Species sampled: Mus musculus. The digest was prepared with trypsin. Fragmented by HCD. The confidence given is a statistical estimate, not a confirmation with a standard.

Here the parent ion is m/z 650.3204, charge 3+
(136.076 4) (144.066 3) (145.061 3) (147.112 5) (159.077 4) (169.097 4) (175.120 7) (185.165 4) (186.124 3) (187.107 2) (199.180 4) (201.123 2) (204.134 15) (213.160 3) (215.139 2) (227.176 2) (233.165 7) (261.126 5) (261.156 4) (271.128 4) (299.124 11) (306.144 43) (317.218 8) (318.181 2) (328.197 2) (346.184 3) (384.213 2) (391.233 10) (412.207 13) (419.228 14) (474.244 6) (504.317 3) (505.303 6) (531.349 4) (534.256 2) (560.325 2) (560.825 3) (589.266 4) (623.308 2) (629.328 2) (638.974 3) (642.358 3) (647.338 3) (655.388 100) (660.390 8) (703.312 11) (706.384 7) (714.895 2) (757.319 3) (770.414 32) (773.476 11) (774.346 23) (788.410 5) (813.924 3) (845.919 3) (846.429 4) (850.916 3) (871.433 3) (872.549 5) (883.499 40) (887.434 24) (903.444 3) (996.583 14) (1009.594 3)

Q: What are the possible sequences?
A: GSNDM(+15.99)QYQHVIETLIGK
Match confidence: secure, 99%

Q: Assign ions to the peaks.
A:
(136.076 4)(imm Y) (144.066 3)(unknown) (145.061 3)(b2) (147.112 5)(y1) (159.077 4)(unknown) (169.097 4)(unknown) (175.120 7)(unknown) (185.165 4)(unknown) (186.124 3)(y2-H2O) (187.107 2)(y2-NH3) (199.180 4)(unknown) (201.123 2)(unknown) (204.134 15)(y2) (213.160 3)(unknown) (215.139 2)(unknown) (227.176 2)(unknown) (233.165 7)(unknown) (261.126 5)(unknown) (261.156 4)(unknown) (271.128 4)(unknown) (299.124 11)(unknown) (306.144 43)(unknown) (317.218 8)(y3) (318.181 2)(unknown) (328.197 2)(unknown) (346.184 3)(unknown) (384.213 2)(unknown) (391.233 10)(unknown) (412.207 13)(unknown) (419.228 14)(unknown) (474.244 6)(unknown) (504.317 3)(unknown) (505.303 6)(y9^2+) (531.349 4)(y5) (534.256 2)(unknown) (560.325 2)(y10-H2O^2+) (560.825 3)(y10-NH3^2+) (589.266 4)(unknown) (623.308 2)(unknown) (629.328 2)(unknown) (638.974 3)(unknown) (642.358 3)(y11-NH3^2+) (647.338 3)(unknown) (655.388 100)(unknown) (660.390 8)(y6) (703.312 11)(unknown) (706.384 7)(y12-NH3^2+) (714.895 2)(y12^2+) (757.319 3)(unknown) (770.414 32)(unknown) (773.476 11)(y7) (774.346 23)(unknown) (788.410 5)(y13^2+) (813.924 3)(y14-CH4SO^2+) (845.919 3)(y14^2+) (846.429 4)(unknown) (850.916 3)(unknown) (871.433 3)(unknown) (872.549 5)(y8) (883.499 40)(unknown) (887.434 24)(unknown) (903.444 3)(unknown) (996.583 14)(unknown) (1009.594 3)(y9)

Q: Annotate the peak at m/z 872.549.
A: The signal at m/z 872.549 corresponds to y8, namely the last 8 residues (VIETLIGK), charge 1+.